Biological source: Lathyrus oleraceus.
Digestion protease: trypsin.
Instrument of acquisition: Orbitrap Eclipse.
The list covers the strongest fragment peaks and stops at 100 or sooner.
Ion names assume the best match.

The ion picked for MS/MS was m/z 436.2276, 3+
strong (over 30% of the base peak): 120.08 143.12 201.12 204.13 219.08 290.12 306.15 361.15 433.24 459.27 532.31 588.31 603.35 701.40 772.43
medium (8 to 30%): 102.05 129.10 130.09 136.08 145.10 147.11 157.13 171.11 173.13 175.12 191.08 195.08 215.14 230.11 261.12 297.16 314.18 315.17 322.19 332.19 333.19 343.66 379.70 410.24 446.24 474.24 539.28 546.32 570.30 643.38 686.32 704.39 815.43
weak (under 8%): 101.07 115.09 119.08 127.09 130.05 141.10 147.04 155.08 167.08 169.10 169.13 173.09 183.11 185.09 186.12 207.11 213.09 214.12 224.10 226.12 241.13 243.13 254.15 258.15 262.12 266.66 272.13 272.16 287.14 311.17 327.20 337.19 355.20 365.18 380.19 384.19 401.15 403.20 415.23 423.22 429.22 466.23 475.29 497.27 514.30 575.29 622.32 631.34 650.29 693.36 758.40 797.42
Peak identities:
433.24,y4
532.31,y5
361.15,b4
290.12,b3
219.08,b2
204.13,y2
603.35,y6
474.24,b5
129.10,y1-H2O
315.17,y3-NH3
704.39,y7
314.18,y3-H2O
332.19,y3
147.11,y1
102.05,E immonium
410.24,b5-CH4SO
297.16,b4-CH4SO
130.09,y1-NH3
446.24,a5
191.08,a2
539.28,b6-CH4SO
815.43,y8-H2O
686.32,b7-H2O
514.30,y5-H2O
287.14,int(TQG)
186.12,y2-H2O
262.12,a3
226.12,b3-CH4SO
155.08,b2-CH4SO
415.23,y4-H2O
101.07,Q immonium
214.12,int(AAA)
327.20,int(AAAI)
254.15,int(TAV-H2O)
266.66,y5++
272.16,int(TAV)
ID: M[Oxidation]AAAIETAVTQGK
Estimated probability: 99%
Precursor error: +0.9 ppm
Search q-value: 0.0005
Observed mass: 1305.661 Da
Residues whose order the peaks leave open: M1-A2